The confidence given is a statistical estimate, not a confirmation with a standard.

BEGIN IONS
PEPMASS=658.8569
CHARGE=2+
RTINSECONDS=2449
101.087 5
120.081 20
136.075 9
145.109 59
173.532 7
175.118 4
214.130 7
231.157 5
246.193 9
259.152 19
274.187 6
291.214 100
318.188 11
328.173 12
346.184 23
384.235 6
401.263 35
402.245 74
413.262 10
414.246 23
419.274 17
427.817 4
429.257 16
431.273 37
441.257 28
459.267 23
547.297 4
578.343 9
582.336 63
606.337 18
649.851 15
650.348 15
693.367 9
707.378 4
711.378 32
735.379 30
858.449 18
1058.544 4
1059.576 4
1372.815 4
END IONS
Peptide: [iTRAQ4plex]-NSLFEYQK[iTRAQ4plex]
Assignment confidence: high
Molecular formula: C55[13C]6H93N13[15N]2O17; Calculated mass: 1315.7016 Da; Precursor error: -1.8 ppm; Explained intensity: 87%; Bond coverage: 7 of 7; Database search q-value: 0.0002; Protein: Fibrinogen alpha chain (FGA, P02671); Position in protein: 90-97; Observed mass: 1315.699 Da; Residues the ladder does not order: none
Interpreted peaks:
120.081: immonium F
136.075: immonium Y
145.109: whole tag
231.157: a1
259.152: b1
274.187: y1-NH3
291.214: y1
318.188: a2
328.173: b2-H2O
346.184: b2
401.263: y2-H2O
402.245: y2-NH3
419.274: y2
431.273: a3
441.257: b3-H2O
459.267: b3
578.343: a4
582.336: y3
606.337: b4
649.851: parent-H2O²⁺
650.348: parent-NH3²⁺
693.367: y4-H2O
707.378: a5
711.378: y4
735.379: b5
858.449: y5

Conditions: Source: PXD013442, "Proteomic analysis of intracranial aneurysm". Organism of origin: Homo sapiens. Cleaved with trypsin. The instrument in this experiment was LTQ Orbitrap; ions were fragmented by HCD.